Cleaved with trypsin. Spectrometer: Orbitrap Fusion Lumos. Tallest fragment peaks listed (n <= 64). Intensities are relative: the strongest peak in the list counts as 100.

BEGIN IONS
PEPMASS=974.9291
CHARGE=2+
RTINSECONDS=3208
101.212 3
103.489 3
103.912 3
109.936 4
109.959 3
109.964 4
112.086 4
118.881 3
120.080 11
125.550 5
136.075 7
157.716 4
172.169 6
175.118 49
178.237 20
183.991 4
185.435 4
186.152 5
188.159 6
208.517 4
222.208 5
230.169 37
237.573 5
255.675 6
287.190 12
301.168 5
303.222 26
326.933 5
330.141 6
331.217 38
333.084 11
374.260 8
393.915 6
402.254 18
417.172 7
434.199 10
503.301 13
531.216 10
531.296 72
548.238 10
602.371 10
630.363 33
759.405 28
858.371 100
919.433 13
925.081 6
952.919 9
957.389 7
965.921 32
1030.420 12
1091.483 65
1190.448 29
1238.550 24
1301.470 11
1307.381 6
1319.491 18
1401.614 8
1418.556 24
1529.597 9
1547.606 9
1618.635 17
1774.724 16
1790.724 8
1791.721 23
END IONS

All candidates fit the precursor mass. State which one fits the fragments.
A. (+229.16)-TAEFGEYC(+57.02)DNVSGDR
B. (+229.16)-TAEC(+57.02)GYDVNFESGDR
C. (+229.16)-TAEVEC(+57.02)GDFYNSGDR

(+229.16)-TAEVEC(+57.02)GDFYNSGDR, option C. Looking at matched b and y ions, we get 9 for A, 9 for B and 20 for C.

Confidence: 0.99
Assignments:
112.09  Imm-R-NH3
120.08  Imm-F
136.08  Imm-Y
175.12  y1
230.17  cleaved tag
303.22  a1
330.14  y3-NH3
331.22  b1
333.08  int C(+57.02)GD
374.26  a2
402.25  b2
417.17  y4-NH3
434.20  y4
503.30  a3
531.22  y5-NH3
531.30  b3
548.24  y5
602.37  a4
630.36  b4
759.41  b5
858.37  y7
919.43  b6
965.92  precursor-H2O++
1030.42  y9
1091.48  b8
1190.45  y10
1238.55  b9
1301.47  y11-H2O
1319.49  y11
1401.61  b10
1418.56  y12
1529.60  y13-H2O
1547.61  y13
1618.64  y14
1774.72  b14